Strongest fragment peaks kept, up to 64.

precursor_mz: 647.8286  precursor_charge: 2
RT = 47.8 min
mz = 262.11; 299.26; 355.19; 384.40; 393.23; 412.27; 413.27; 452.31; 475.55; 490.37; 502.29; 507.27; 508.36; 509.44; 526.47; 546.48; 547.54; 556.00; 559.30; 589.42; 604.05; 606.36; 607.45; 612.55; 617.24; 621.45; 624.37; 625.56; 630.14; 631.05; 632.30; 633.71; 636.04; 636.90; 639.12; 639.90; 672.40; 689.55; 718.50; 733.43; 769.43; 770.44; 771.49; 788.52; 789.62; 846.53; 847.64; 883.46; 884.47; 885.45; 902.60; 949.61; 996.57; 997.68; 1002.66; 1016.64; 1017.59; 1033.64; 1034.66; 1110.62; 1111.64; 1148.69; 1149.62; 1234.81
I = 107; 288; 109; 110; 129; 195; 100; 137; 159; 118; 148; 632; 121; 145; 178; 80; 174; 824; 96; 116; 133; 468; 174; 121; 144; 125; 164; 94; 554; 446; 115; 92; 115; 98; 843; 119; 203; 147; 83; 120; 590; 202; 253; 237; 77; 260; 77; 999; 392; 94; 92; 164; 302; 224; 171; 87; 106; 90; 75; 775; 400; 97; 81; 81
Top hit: AINLNYVNMDK 0.99
Elemental formula: C56H91N15O18S; Theoretical neutral mass: 1293.6387 Da; Bond coverage: 10 of 10; Neutral mass: 1293.643 Da; Residues the ladder does not order: none
Ion assignments:
262.11  y2
393.23  y3
507.27  y4
606.36  y5
769.43  y6
883.46  y7
996.57  y8
1110.62  y9
556.00  y9++
612.55  y10++
299.26  b3
412.27  b4
526.47  b5
689.55  b6
788.52  b7
902.60  b8
1033.64  b9
1148.69  b10
509.44  b5-NH3
672.40  b6-NH3
771.49  b7-NH3
1016.64  b9-NH3
384.40  a4
639.12  prec-H2O++
607.45  y5 M+1
789.62  b7 M+1
884.47  y7 M+1
997.68  y8 M+1
1034.66  b9 M+1
1111.64  y9 M+1
1149.62  b10 M+1

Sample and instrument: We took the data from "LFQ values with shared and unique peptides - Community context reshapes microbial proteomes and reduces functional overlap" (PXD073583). Synthetic consortia of gut-derived bacteria were grown as single cultures, pairwise cultures and four-member communities in YCFA medium with wheat straw fiber or fructose as the carbon source. Proteomes of cell pellets and supernatants were profiled to test how community partners, versus carbon source, shape each species' protein abundance and functional overlap. Conditions of this sample: medium: YCFA medium. The sample was digested using trypsin. Fragmentation was carried out by CID. Fragment masses are of low resolution, good to about 0.5 m/z.